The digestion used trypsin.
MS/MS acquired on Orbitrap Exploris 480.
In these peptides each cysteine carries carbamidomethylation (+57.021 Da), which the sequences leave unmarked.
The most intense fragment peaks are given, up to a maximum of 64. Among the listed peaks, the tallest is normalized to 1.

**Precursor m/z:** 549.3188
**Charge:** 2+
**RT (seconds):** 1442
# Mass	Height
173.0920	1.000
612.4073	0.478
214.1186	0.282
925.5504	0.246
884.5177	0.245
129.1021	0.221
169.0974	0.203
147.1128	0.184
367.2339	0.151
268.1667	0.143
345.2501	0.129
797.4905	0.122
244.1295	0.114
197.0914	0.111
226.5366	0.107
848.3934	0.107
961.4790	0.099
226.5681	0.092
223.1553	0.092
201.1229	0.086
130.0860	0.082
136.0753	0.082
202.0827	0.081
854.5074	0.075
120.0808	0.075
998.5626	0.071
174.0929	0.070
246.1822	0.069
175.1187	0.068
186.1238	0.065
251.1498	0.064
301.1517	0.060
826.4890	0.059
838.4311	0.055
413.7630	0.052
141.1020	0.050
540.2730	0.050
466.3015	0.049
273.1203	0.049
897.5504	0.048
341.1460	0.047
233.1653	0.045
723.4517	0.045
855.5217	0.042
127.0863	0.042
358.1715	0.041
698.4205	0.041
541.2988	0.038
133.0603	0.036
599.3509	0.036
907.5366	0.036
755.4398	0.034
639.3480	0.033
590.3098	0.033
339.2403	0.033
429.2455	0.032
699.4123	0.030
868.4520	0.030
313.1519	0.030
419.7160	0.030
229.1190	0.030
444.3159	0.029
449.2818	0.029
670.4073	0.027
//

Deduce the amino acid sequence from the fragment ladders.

Precursor neutral mass is 1096.623 Da (m/z 549.3188, charge state 2+).

y series (read from the C-terminus; start 19.018, water plus a proton):
y1 147.1128: +128.0950 = K
y2 246.1822: +99.0694 = V
y3 345.2501: +99.0679 = V
y4 444.3159: +99.0658 = V
y6 612.4073: +168.0914 = maybe A + P; order not shown
y8 797.4905: +185.0832 = maybe A + N, or G + Q; order not shown
y9 884.5177: +87.0272 = S
y10 998.5626: +114.0449 = N
From the last y ion to the intact peptide (MH+): 99.07 = V

Beginning at a proton (1.007), read the b ions from the N-terminus:
b2 214.1186: +213.1113 = maybe G + R, or N + V; order not shown
b3 301.1517: +87.0331 = S
b4 358.1715: +57.0198 = G

From b 358.1715, y 612.4073 and the neutral mass: 128.06 = Q

From these steps alone: VNSGQ[gap 168.0914]VVVK.

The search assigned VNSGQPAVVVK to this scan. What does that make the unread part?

The gap of 168.0914 is PA, calculated 168.090.
Its calculated mass is 1096.624 Da, and the precursor gives 1096.623.

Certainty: firm
Assignments: {"y1+ +K": 147.1128, "y2+ +V": 246.1822, "y3+ +V": 345.2501, "y4+ +V": 444.3159, "y6+ +PA": 612.4073, "y8+ +GQ": 797.4905, "y9+ +S": 884.5177, "y10+ +N": 998.5626, "b2+ +VN": 214.1186, "b3+ +S": 301.1517, "b4+ +G": 358.1715, "y1-H2O+": 129.1021, "y1-NH3+": 130.0860, "b2-NH3+": 197.0914, "b4-NH3+": 341.1460, "a2+": 186.1238, "internal-PAV": 268.1667, "internal-SGQ": 273.1203, "internal-PAVV": 367.2339, "internal-PAVVV": 466.3015}